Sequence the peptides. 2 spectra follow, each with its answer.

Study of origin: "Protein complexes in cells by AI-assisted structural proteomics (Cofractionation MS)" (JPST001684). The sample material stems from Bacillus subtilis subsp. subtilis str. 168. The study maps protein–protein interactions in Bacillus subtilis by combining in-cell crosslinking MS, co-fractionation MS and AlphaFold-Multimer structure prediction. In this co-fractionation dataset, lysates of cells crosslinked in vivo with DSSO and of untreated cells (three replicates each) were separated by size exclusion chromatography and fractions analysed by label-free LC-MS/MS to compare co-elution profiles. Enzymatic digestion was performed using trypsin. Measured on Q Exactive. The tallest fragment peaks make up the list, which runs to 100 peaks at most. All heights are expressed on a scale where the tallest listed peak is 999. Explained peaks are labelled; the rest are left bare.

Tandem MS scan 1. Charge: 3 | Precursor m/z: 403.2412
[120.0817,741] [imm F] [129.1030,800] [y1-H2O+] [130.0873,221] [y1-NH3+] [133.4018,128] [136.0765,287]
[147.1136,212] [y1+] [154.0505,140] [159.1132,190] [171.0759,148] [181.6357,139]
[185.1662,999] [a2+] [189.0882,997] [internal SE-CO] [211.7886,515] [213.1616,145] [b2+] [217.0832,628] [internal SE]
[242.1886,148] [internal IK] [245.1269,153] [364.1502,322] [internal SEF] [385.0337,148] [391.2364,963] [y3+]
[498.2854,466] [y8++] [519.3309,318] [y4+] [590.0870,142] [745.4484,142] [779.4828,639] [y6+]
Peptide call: IVSEFIKPFK (prob. 0.99)

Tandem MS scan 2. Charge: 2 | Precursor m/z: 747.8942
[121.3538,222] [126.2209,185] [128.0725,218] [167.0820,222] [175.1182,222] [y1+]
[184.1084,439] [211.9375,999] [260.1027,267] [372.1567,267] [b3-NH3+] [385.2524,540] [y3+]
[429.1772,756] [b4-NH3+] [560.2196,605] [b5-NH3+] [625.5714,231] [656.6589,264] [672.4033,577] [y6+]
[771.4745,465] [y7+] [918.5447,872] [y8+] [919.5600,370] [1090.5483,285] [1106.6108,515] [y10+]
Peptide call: QM(+15.99)LGMFVSTVPLR (prob. 0.95)